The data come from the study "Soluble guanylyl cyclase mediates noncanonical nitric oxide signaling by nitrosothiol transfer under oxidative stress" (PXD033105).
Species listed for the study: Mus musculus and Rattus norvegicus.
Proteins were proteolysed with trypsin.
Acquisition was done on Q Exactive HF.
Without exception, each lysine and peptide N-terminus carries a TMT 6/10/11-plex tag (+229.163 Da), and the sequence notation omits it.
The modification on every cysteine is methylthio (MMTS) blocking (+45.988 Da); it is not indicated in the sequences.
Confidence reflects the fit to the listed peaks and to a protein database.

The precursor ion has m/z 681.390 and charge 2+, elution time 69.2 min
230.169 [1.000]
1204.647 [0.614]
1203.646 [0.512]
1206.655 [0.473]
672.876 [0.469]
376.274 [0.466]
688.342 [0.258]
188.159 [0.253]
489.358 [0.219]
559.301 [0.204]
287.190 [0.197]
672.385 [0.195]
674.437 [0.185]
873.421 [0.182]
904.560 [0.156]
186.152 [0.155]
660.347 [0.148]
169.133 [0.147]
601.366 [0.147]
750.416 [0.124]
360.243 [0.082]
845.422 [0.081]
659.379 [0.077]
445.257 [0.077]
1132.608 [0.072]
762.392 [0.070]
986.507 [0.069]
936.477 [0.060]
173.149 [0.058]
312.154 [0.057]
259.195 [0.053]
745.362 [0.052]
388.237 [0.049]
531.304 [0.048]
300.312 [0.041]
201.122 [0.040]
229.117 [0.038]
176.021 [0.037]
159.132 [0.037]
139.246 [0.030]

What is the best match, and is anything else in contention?
GTGNEGQLK
ID confidence: 0.99

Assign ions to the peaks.
mz,ion
230.169,cleaved tag
672.876,prec-NH3^2
376.274,y1
688.342,b5
489.358,y2
559.301,b4
287.190,b1
672.385,prec-H2O^2
674.437,y4
873.421,b7
660.347,a5
360.243,a2
845.422,a7
445.257,b3
986.507,b8
259.195,a1
745.362,b6
388.237,b2
531.304,a4

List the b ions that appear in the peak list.
b1, b2, b3, b4, b5, b6, b7 and b8.

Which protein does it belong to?
Beta-glucuronidase (Gusb, P06760, Rattus norvegicus), residues 272 to 280.

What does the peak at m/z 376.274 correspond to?
The peak at m/z 376.274 is assigned to y1, which represents the last residue (K), charge 1+.

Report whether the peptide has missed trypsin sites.
No missed sites.